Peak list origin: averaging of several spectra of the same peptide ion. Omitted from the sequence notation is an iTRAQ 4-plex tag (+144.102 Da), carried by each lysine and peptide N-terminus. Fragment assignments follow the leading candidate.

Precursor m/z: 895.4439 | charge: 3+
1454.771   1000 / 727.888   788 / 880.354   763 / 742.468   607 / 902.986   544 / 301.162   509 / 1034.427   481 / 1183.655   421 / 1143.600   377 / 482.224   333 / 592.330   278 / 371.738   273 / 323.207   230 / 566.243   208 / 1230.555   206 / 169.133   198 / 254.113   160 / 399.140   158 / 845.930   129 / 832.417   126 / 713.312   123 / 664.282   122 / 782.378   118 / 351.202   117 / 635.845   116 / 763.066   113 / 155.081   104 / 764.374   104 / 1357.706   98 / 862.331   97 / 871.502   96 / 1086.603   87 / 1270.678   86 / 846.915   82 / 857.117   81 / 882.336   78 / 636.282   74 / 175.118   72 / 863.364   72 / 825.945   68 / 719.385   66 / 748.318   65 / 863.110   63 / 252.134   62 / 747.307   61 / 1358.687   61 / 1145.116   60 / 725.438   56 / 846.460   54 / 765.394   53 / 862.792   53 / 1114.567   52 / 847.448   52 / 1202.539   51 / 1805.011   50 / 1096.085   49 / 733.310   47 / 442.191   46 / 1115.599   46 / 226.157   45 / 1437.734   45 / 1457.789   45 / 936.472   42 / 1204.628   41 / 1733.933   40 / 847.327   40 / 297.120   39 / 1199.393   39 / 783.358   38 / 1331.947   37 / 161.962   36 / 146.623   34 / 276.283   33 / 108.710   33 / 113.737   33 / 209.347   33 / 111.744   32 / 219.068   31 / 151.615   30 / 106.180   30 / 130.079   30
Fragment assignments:
* 155.081 = int PG
* 175.118 = y1
* 252.134 = int PGP
* 301.162 = b2-98
* 323.207 = y4^2
* 351.202 = int PGPV
* 371.738 = y5^2
* 399.140 = b2
* 442.191 = int PSQE
* 482.224 = int PPATD
* 592.330 = y9^2
* 635.845 = y10^2
* 636.282 = a5
* 664.282 = b5
* 719.385 = y12-17^2
* 725.438 = y5-17
* 727.888 = y12^2
* 742.468 = y5
* 747.307 = b6-18
* 782.378 = b7-98
* 825.945 = y14^2
* 862.331 = b7-18
* 862.792 = precursor-98^3
* 871.502 = y6
* 880.354 = b7
* 902.986 = y16^2
* 1034.427 = b9
* 1086.603 = y8
* 1143.600 = y21^2
* 1183.655 = y9
* 1202.539 = a11
* 1230.555 = b11
* 1270.678 = y10
* 1357.706 = y11
* 1358.687 = y11 13C
* 1437.734 = y12-17
* 1454.771 = y12
Candidate: SS[+79.9663]PPATDPGPVPSSPSQEPPTKR
Estimated probability: 75%
Other possibilities: S[+79.9663]SPPATDPGPVPSSPSQEPPTKR, 25%

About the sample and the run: The analysed material came from Mus musculus. Precursor fragmentation: HCD.